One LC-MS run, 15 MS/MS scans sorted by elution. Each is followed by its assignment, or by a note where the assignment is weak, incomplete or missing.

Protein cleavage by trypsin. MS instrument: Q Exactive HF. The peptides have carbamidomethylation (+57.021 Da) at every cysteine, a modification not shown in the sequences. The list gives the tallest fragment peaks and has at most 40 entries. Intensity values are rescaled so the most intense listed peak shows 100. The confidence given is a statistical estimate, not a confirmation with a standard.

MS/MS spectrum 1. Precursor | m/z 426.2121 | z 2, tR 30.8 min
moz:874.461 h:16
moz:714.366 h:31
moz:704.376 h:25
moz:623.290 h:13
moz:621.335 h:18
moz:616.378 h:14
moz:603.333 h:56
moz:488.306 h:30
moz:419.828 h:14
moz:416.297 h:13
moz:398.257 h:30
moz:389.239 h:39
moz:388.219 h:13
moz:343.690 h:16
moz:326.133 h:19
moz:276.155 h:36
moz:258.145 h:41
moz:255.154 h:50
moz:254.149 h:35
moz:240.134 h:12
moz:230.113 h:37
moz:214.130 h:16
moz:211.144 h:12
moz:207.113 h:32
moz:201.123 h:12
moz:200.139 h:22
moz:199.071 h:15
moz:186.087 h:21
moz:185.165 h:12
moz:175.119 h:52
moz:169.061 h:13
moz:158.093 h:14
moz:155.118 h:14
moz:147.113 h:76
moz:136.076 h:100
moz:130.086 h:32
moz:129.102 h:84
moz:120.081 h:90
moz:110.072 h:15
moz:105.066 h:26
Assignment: M(+15.99)TDVIEK
Probability: 99%
Peak identities:
moz:874.461 h:16 ann:n/a
moz:714.366 h:31 ann:n/a
moz:704.376 h:25 ann:y6
moz:623.290 h:13 ann:n/a
moz:621.335 h:18 ann:n/a
moz:616.378 h:14 ann:n/a
moz:603.333 h:56 ann:y5
moz:488.306 h:30 ann:y4
moz:419.828 h:14 ann:n/a
moz:416.297 h:13 ann:n/a
moz:398.257 h:30 ann:n/a
moz:389.239 h:39 ann:y3
moz:388.219 h:13 ann:n/a
moz:343.690 h:16 ann:y6-H2O++
moz:326.133 h:19 ann:n/a
moz:276.155 h:36 ann:y2
moz:258.145 h:41 ann:y2-H2O
moz:255.154 h:50 ann:n/a
moz:254.149 h:35 ann:n/a
moz:240.134 h:12 ann:n/a
moz:230.113 h:37 ann:n/a
moz:214.130 h:16 ann:n/a
moz:211.144 h:12 ann:n/a
moz:207.113 h:32 ann:n/a
moz:201.123 h:12 ann:n/a
moz:200.139 h:22 ann:n/a
moz:199.071 h:15 ann:n/a
moz:186.087 h:21 ann:n/a
moz:185.165 h:12 ann:n/a
moz:175.119 h:52 ann:n/a
moz:169.061 h:13 ann:n/a
moz:158.093 h:14 ann:n/a
moz:155.118 h:14 ann:n/a
moz:147.113 h:76 ann:y1
moz:136.076 h:100 ann:n/a
moz:130.086 h:32 ann:y1-NH3
moz:129.102 h:84 ann:y1-H2O
moz:120.081 h:90 ann:n/a
moz:110.072 h:15 ann:n/a
moz:105.066 h:26 ann:n/a

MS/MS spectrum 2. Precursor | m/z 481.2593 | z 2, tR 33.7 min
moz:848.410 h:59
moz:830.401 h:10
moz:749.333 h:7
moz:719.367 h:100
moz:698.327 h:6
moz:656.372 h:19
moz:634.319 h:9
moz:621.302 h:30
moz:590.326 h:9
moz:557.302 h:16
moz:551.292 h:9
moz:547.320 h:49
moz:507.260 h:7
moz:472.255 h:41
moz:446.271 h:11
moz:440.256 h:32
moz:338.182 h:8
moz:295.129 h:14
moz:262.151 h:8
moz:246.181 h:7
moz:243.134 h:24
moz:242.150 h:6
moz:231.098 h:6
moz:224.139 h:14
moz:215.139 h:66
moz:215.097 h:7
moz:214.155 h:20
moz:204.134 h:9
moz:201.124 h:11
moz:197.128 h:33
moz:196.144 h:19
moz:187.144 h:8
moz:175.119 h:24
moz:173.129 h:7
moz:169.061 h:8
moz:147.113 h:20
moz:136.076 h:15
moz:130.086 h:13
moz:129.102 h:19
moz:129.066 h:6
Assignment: QLVNNM(+15.99)VK
Probability: 90%
Peak identities:
moz:848.410 h:59 ann:n/a
moz:830.401 h:10 ann:n/a
moz:749.333 h:7 ann:n/a
moz:719.367 h:100 ann:n/a
moz:698.327 h:6 ann:b6-H2O
moz:656.372 h:19 ann:y6-CH4SO
moz:634.319 h:9 ann:n/a
moz:621.302 h:30 ann:y5
moz:590.326 h:9 ann:n/a
moz:557.302 h:16 ann:y5-CH4SO
moz:551.292 h:9 ann:b5-H2O
moz:547.320 h:49 ann:n/a
moz:507.260 h:7 ann:y4
moz:472.255 h:41 ann:precursor-H2O++
moz:446.271 h:11 ann:n/a
moz:440.256 h:32 ann:n/a
moz:338.182 h:8 ann:n/a
moz:295.129 h:14 ann:n/a
moz:262.151 h:8 ann:n/a
moz:246.181 h:7 ann:y2
moz:243.134 h:24 ann:n/a
moz:242.150 h:6 ann:b2
moz:231.098 h:6 ann:n/a
moz:224.139 h:14 ann:b2-H2O
moz:215.139 h:66 ann:n/a
moz:215.097 h:7 ann:n/a
moz:214.155 h:20 ann:a2
moz:204.134 h:9 ann:n/a
moz:201.124 h:11 ann:n/a
moz:197.128 h:33 ann:n/a
moz:196.144 h:19 ann:n/a
moz:187.144 h:8 ann:n/a
moz:175.119 h:24 ann:n/a
moz:173.129 h:7 ann:n/a
moz:169.061 h:8 ann:n/a
moz:147.113 h:20 ann:y1
moz:136.076 h:15 ann:n/a
moz:130.086 h:13 ann:y1-NH3
moz:129.102 h:19 ann:y1-H2O
moz:129.066 h:6 ann:n/a

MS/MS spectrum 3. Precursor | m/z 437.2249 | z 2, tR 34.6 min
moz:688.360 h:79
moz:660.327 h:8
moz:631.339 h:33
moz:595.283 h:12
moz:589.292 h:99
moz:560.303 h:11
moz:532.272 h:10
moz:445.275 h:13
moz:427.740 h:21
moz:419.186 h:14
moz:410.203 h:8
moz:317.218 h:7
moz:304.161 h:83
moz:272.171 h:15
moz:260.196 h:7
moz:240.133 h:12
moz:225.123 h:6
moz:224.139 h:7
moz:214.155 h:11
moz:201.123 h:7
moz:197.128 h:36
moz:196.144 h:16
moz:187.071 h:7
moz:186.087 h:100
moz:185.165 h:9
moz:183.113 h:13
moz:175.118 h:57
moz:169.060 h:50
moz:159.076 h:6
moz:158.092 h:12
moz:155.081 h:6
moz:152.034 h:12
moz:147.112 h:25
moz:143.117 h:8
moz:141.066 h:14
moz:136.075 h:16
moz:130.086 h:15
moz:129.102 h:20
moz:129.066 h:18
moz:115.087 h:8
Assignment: no peptide assigned

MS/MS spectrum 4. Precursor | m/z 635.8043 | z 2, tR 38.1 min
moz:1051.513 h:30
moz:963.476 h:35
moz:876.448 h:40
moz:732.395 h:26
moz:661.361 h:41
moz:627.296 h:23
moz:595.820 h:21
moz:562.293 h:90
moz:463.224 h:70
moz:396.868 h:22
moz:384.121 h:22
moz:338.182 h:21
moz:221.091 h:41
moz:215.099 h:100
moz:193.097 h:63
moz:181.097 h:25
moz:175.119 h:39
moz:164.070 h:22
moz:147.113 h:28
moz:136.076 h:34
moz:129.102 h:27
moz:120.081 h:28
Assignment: no confident match

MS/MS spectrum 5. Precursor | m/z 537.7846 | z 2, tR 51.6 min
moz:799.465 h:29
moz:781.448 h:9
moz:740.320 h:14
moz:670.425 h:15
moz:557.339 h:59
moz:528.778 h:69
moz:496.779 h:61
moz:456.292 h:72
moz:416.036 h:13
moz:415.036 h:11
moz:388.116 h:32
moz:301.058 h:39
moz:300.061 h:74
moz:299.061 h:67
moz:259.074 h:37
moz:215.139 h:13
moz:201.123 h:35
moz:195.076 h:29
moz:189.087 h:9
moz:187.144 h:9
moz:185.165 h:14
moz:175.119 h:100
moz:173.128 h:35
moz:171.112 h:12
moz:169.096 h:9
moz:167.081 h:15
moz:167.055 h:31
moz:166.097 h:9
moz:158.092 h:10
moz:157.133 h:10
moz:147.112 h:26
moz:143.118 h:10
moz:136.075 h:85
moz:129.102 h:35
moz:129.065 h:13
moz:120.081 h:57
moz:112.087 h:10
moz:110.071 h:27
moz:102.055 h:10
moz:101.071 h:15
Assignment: QM(+15.99)EITPAIR
Probability: 95%
Peak identities:
moz:799.465 h:29 ann:y7
moz:781.448 h:9 ann:y7-H2O
moz:740.320 h:14 ann:n/a
moz:670.425 h:15 ann:y6
moz:557.339 h:59 ann:y5
moz:528.778 h:69 ann:precursor-H2O++
moz:496.779 h:61 ann:n/a
moz:456.292 h:72 ann:y4
moz:416.036 h:13 ann:n/a
moz:415.036 h:11 ann:n/a
moz:388.116 h:32 ann:b3-NH3
moz:301.058 h:39 ann:n/a
moz:300.061 h:74 ann:n/a
moz:299.061 h:67 ann:n/a
moz:259.074 h:37 ann:b2-NH3
moz:215.139 h:13 ann:n/a
moz:201.123 h:35 ann:n/a
moz:195.076 h:29 ann:n/a
moz:189.087 h:9 ann:n/a
moz:187.144 h:9 ann:n/a
moz:185.165 h:14 ann:n/a
moz:175.119 h:100 ann:y1
moz:173.128 h:35 ann:n/a
moz:171.112 h:12 ann:n/a
moz:169.096 h:9 ann:n/a
moz:167.081 h:15 ann:n/a
moz:167.055 h:31 ann:n/a
moz:166.097 h:9 ann:n/a
moz:158.092 h:10 ann:y1-NH3
moz:157.133 h:10 ann:n/a
moz:147.112 h:26 ann:n/a
moz:143.118 h:10 ann:n/a
moz:136.075 h:85 ann:n/a
moz:129.102 h:35 ann:n/a
moz:129.065 h:13 ann:n/a
moz:120.081 h:57 ann:n/a
moz:112.087 h:10 ann:imm R-NH3
moz:110.071 h:27 ann:n/a
moz:102.055 h:10 ann:imm E
moz:101.071 h:15 ann:a1

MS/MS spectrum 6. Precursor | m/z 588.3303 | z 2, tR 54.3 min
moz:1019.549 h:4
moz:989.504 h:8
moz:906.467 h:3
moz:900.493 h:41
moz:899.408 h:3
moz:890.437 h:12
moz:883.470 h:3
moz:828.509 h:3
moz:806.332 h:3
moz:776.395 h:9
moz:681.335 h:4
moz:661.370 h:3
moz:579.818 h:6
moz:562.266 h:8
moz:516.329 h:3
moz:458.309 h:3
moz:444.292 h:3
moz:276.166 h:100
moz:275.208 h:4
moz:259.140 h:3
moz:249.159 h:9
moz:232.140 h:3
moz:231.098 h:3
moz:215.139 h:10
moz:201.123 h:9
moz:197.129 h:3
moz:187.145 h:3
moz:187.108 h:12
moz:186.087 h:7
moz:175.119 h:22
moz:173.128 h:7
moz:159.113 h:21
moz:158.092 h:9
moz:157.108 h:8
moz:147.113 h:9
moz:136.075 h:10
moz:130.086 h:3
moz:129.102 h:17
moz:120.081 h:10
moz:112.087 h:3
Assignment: RIFVPTADTR
Probability: 90%
Peak identities:
moz:1019.549 h:4 ann:y9
moz:989.504 h:8 ann:n/a
moz:906.467 h:3 ann:y8
moz:900.493 h:41 ann:b8
moz:899.408 h:3 ann:n/a
moz:890.437 h:12 ann:n/a
moz:883.470 h:3 ann:b8-NH3
moz:828.509 h:3 ann:n/a
moz:806.332 h:3 ann:n/a
moz:776.395 h:9 ann:n/a
moz:681.335 h:4 ann:n/a
moz:661.370 h:3 ann:n/a
moz:579.818 h:6 ann:precursor-NH3++
moz:562.266 h:8 ann:n/a
moz:516.329 h:3 ann:b4
moz:458.309 h:3 ann:n/a
moz:444.292 h:3 ann:n/a
moz:276.166 h:100 ann:y2
moz:275.208 h:4 ann:n/a
moz:259.140 h:3 ann:y2-NH3
moz:249.159 h:9 ann:n/a
moz:232.140 h:3 ann:n/a
moz:231.098 h:3 ann:n/a
moz:215.139 h:10 ann:n/a
moz:201.123 h:9 ann:n/a
moz:197.129 h:3 ann:int(VP)
moz:187.145 h:3 ann:n/a
moz:187.108 h:12 ann:n/a
moz:186.087 h:7 ann:n/a
moz:175.119 h:22 ann:y1
moz:173.128 h:7 ann:n/a
moz:159.113 h:21 ann:n/a
moz:158.092 h:9 ann:y1-NH3
moz:157.108 h:8 ann:y1-H2O
moz:147.113 h:9 ann:n/a
moz:136.075 h:10 ann:n/a
moz:130.086 h:3 ann:n/a
moz:129.102 h:17 ann:n/a
moz:120.081 h:10 ann:imm F
moz:112.087 h:3 ann:imm R-NH3

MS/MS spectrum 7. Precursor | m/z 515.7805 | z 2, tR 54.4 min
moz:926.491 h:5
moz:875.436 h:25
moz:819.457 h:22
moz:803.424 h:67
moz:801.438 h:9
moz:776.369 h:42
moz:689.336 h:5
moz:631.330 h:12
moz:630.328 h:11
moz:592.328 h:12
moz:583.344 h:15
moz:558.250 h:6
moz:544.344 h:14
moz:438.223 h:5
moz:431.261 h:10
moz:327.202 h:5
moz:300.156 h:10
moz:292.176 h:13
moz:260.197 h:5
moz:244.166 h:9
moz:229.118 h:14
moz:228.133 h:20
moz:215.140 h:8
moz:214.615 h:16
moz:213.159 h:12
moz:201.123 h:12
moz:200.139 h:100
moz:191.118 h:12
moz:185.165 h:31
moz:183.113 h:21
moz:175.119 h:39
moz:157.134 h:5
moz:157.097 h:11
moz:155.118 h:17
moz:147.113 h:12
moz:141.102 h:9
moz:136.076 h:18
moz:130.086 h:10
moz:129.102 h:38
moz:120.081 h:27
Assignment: NIGSDLGGAVK
Probability: 85%
Peak identities:
moz:926.491 h:5 ann:n/a
moz:875.436 h:25 ann:n/a
moz:819.457 h:22 ann:n/a
moz:803.424 h:67 ann:y9
moz:801.438 h:9 ann:n/a
moz:776.369 h:42 ann:n/a
moz:689.336 h:5 ann:n/a
moz:631.330 h:12 ann:n/a
moz:630.328 h:11 ann:n/a
moz:592.328 h:12 ann:n/a
moz:583.344 h:15 ann:n/a
moz:558.250 h:6 ann:n/a
moz:544.344 h:14 ann:y6
moz:438.223 h:5 ann:n/a
moz:431.261 h:10 ann:y5
moz:327.202 h:5 ann:n/a
moz:300.156 h:10 ann:n/a
moz:292.176 h:13 ann:n/a
moz:260.197 h:5 ann:n/a
moz:244.166 h:9 ann:n/a
moz:229.118 h:14 ann:n/a
moz:228.133 h:20 ann:b2
moz:215.140 h:8 ann:n/a
moz:214.615 h:16 ann:n/a
moz:213.159 h:12 ann:n/a
moz:201.123 h:12 ann:n/a
moz:200.139 h:100 ann:a2
moz:191.118 h:12 ann:n/a
moz:185.165 h:31 ann:n/a
moz:183.113 h:21 ann:n/a
moz:175.119 h:39 ann:n/a
moz:157.134 h:5 ann:n/a
moz:157.097 h:11 ann:n/a
moz:155.118 h:17 ann:n/a
moz:147.113 h:12 ann:y1
moz:141.102 h:9 ann:n/a
moz:136.076 h:18 ann:n/a
moz:130.086 h:10 ann:y1-NH3
moz:129.102 h:38 ann:y1-H2O
moz:120.081 h:27 ann:n/a

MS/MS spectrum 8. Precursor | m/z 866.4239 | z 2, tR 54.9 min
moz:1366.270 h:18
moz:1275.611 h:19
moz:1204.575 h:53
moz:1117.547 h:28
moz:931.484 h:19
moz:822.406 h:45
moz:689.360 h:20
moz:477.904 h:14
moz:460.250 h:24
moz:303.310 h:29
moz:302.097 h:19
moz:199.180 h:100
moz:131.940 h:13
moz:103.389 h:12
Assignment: LIDDASGEELTQANQK
Probability: 90%
Peak identities:
moz:1366.270 h:18 ann:n/a
moz:1275.611 h:19 ann:y12
moz:1204.575 h:53 ann:y11
moz:1117.547 h:28 ann:y10
moz:931.484 h:19 ann:y8
moz:822.406 h:45 ann:n/a
moz:689.360 h:20 ann:y6
moz:477.904 h:14 ann:n/a
moz:460.250 h:24 ann:y4
moz:303.310 h:29 ann:n/a
moz:302.097 h:19 ann:int(DDA)
moz:199.180 h:100 ann:a2
moz:131.940 h:13 ann:n/a
moz:103.389 h:12 ann:n/a

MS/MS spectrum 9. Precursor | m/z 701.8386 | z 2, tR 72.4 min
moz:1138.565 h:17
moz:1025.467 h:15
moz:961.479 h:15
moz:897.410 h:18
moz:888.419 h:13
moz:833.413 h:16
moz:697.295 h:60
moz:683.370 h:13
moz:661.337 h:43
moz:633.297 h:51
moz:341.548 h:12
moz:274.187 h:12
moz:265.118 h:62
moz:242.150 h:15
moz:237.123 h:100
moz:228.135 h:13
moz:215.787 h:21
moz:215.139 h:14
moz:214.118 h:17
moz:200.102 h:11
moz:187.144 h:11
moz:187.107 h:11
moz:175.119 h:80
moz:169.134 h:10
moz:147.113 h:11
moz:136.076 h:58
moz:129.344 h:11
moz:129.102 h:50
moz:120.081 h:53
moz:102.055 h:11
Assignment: TYIQSLPYM(+15.99)DR
Probability: 85%
Peak identities:
moz:1138.565 h:17 ann:n/a
moz:1025.467 h:15 ann:y8
moz:961.479 h:15 ann:n/a
moz:897.410 h:18 ann:y7
moz:888.419 h:13 ann:n/a
moz:833.413 h:16 ann:y7-CH4SO
moz:697.295 h:60 ann:y5
moz:683.370 h:13 ann:n/a
moz:661.337 h:43 ann:n/a
moz:633.297 h:51 ann:y5-CH4SO
moz:341.548 h:12 ann:n/a
moz:274.187 h:12 ann:n/a
moz:265.118 h:62 ann:b2
moz:242.150 h:15 ann:int(IQ)
moz:237.123 h:100 ann:a2
moz:228.135 h:13 ann:n/a
moz:215.787 h:21 ann:n/a
moz:215.139 h:14 ann:n/a
moz:214.118 h:17 ann:n/a
moz:200.102 h:11 ann:n/a
moz:187.144 h:11 ann:n/a
moz:187.107 h:11 ann:n/a
moz:175.119 h:80 ann:y1
moz:169.134 h:10 ann:n/a
moz:147.113 h:11 ann:n/a
moz:136.076 h:58 ann:imm Y
moz:129.344 h:11 ann:n/a
moz:129.102 h:50 ann:n/a
moz:120.081 h:53 ann:n/a
moz:102.055 h:11 ann:n/a

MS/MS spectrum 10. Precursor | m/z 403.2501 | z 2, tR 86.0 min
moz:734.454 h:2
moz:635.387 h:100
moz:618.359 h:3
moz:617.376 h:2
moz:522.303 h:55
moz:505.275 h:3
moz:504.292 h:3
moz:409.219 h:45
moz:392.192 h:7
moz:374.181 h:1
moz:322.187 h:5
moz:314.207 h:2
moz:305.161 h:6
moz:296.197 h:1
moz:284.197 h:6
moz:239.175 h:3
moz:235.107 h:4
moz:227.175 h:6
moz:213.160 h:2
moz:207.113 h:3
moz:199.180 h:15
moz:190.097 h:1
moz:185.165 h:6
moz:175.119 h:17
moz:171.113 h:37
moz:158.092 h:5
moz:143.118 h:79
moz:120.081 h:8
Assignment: not identified

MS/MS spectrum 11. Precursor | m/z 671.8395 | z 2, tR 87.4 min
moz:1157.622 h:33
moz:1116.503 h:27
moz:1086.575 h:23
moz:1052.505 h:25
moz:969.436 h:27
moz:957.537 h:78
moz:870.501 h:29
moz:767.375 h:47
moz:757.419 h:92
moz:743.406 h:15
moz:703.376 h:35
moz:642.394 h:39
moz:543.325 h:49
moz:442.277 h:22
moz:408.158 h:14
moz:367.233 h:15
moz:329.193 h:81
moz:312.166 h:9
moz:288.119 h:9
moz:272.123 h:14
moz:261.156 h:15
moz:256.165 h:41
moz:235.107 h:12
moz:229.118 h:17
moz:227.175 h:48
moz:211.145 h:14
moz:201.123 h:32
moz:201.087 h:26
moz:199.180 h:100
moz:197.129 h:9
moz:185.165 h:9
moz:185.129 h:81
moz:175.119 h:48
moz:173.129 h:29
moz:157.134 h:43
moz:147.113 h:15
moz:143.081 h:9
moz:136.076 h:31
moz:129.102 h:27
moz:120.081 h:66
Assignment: ILFSDPYM(+15.99)VNK
Probability: 85%
Peak identities:
moz:1157.622 h:33 ann:n/a
moz:1116.503 h:27 ann:y9
moz:1086.575 h:23 ann:n/a
moz:1052.505 h:25 ann:y9-CH4SO
moz:969.436 h:27 ann:y8
moz:957.537 h:78 ann:n/a
moz:870.501 h:29 ann:n/a
moz:767.375 h:47 ann:y6
moz:757.419 h:92 ann:n/a
moz:743.406 h:15 ann:n/a
moz:703.376 h:35 ann:y6-CH4SO
moz:642.394 h:39 ann:n/a
moz:543.325 h:49 ann:n/a
moz:442.277 h:22 ann:n/a
moz:408.158 h:14 ann:int(PYM(+15.99))
moz:367.233 h:15 ann:n/a
moz:329.193 h:81 ann:n/a
moz:312.166 h:9 ann:n/a
moz:288.119 h:9 ann:n/a
moz:272.123 h:14 ann:n/a
moz:261.156 h:15 ann:y2
moz:256.165 h:41 ann:n/a
moz:235.107 h:12 ann:n/a
moz:229.118 h:17 ann:n/a
moz:227.175 h:48 ann:b2
moz:211.145 h:14 ann:n/a
moz:201.123 h:32 ann:n/a
moz:201.087 h:26 ann:n/a
moz:199.180 h:100 ann:a2
moz:197.129 h:9 ann:n/a
moz:185.165 h:9 ann:n/a
moz:185.129 h:81 ann:n/a
moz:175.119 h:48 ann:n/a
moz:173.129 h:29 ann:n/a
moz:157.134 h:43 ann:n/a
moz:147.113 h:15 ann:y1
moz:143.081 h:9 ann:n/a
moz:136.076 h:31 ann:imm Y
moz:129.102 h:27 ann:y1-H2O
moz:120.081 h:66 ann:imm F

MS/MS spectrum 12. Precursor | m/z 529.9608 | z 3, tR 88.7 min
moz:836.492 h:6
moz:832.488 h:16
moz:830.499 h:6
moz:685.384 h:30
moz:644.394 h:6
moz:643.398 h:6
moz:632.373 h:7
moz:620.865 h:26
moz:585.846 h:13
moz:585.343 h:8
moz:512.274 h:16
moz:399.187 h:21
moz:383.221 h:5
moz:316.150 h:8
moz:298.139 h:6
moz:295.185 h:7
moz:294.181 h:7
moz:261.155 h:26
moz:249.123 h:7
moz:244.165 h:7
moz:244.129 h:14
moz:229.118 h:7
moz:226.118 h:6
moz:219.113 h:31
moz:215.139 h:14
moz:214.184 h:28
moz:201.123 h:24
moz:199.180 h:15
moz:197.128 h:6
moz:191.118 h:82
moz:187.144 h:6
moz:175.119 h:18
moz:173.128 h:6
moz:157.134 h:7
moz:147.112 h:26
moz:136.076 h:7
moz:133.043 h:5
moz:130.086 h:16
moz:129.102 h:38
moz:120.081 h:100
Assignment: AFEAGLRPIVCINK
Probability: 90%
Peak identities:
moz:836.492 h:6 ann:n/a
moz:832.488 h:16 ann:n/a
moz:830.499 h:6 ann:n/a
moz:685.384 h:30 ann:y12++
moz:644.394 h:6 ann:n/a
moz:643.398 h:6 ann:n/a
moz:632.373 h:7 ann:n/a
moz:620.865 h:26 ann:y11++
moz:585.846 h:13 ann:n/a
moz:585.343 h:8 ann:y10++
moz:512.274 h:16 ann:n/a
moz:399.187 h:21 ann:n/a
moz:383.221 h:5 ann:n/a
moz:316.150 h:8 ann:n/a
moz:298.139 h:6 ann:n/a
moz:295.185 h:7 ann:n/a
moz:294.181 h:7 ann:n/a
moz:261.155 h:26 ann:y2
moz:249.123 h:7 ann:n/a
moz:244.165 h:7 ann:n/a
moz:244.129 h:14 ann:y2-NH3
moz:229.118 h:7 ann:n/a
moz:226.118 h:6 ann:n/a
moz:219.113 h:31 ann:b2
moz:215.139 h:14 ann:n/a
moz:214.184 h:28 ann:n/a
moz:201.123 h:24 ann:n/a
moz:199.180 h:15 ann:n/a
moz:197.128 h:6 ann:n/a
moz:191.118 h:82 ann:a2
moz:187.144 h:6 ann:n/a
moz:175.119 h:18 ann:n/a
moz:173.128 h:6 ann:n/a
moz:157.134 h:7 ann:n/a
moz:147.112 h:26 ann:y1
moz:136.076 h:7 ann:n/a
moz:133.043 h:5 ann:imm C(cam)
moz:130.086 h:16 ann:y1-NH3
moz:129.102 h:38 ann:y1-H2O
moz:120.081 h:100 ann:imm F

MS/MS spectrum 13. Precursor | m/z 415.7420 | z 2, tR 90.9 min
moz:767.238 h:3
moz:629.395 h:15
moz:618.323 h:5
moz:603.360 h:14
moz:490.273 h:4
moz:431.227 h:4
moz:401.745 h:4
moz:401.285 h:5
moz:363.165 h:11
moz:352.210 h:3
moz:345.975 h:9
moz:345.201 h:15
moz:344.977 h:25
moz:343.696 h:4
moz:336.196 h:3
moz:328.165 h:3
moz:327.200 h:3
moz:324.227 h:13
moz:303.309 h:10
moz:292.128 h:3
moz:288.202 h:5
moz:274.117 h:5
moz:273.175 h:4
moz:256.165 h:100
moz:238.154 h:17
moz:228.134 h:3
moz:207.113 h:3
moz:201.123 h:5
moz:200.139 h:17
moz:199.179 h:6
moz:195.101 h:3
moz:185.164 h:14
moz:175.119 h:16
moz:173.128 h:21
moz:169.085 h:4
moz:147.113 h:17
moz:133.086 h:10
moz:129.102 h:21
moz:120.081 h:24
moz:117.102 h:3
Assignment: no confident match

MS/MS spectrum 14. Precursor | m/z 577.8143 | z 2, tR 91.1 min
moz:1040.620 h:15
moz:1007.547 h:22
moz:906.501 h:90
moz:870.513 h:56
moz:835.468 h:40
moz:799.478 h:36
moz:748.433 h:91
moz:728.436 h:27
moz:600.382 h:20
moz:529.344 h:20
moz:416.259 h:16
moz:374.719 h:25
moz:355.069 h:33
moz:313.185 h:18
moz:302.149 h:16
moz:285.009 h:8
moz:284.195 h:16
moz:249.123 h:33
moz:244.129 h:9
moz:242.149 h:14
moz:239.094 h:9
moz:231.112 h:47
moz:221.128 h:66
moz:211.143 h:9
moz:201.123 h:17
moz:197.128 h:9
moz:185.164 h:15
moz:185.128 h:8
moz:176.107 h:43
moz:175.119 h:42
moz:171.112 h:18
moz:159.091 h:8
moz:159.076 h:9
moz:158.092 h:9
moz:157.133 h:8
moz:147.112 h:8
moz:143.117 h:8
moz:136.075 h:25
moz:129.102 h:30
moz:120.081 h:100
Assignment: FTASPLSLYR
Probability: 95%
Peak identities:
moz:1040.620 h:15 ann:n/a
moz:1007.547 h:22 ann:y9
moz:906.501 h:90 ann:y8
moz:870.513 h:56 ann:n/a
moz:835.468 h:40 ann:y7
moz:799.478 h:36 ann:n/a
moz:748.433 h:91 ann:y6
moz:728.436 h:27 ann:n/a
moz:600.382 h:20 ann:n/a
moz:529.344 h:20 ann:n/a
moz:416.259 h:16 ann:n/a
moz:374.719 h:25 ann:y6++
moz:355.069 h:33 ann:n/a
moz:313.185 h:18 ann:n/a
moz:302.149 h:16 ann:b3-H2O
moz:285.009 h:8 ann:n/a
moz:284.195 h:16 ann:n/a
moz:249.123 h:33 ann:b2
moz:244.129 h:9 ann:n/a
moz:242.149 h:14 ann:n/a
moz:239.094 h:9 ann:n/a
moz:231.112 h:47 ann:b2-H2O
moz:221.128 h:66 ann:a2
moz:211.143 h:9 ann:int(PL)
moz:201.123 h:17 ann:int(LS)
moz:197.128 h:9 ann:n/a
moz:185.164 h:15 ann:n/a
moz:185.128 h:8 ann:n/a
moz:176.107 h:43 ann:n/a
moz:175.119 h:42 ann:y1
moz:171.112 h:18 ann:n/a
moz:159.091 h:8 ann:n/a
moz:159.076 h:9 ann:int(AS)
moz:158.092 h:9 ann:y1-NH3
moz:157.133 h:8 ann:n/a
moz:147.112 h:8 ann:n/a
moz:143.117 h:8 ann:n/a
moz:136.075 h:25 ann:imm Y
moz:129.102 h:30 ann:n/a
moz:120.081 h:100 ann:imm F

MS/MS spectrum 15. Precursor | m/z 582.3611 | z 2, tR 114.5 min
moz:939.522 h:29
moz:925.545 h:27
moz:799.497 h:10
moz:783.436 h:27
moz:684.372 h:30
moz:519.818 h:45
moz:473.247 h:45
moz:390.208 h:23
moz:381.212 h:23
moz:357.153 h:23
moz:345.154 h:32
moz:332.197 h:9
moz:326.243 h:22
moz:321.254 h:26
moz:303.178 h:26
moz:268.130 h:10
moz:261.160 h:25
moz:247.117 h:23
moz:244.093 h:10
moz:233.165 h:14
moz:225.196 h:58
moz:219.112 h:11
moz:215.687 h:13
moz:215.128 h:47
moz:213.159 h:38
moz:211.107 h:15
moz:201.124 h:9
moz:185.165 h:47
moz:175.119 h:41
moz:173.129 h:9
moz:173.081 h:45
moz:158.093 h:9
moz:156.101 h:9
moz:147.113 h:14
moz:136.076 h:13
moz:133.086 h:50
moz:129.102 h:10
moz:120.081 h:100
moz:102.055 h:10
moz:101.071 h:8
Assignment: no peptide assigned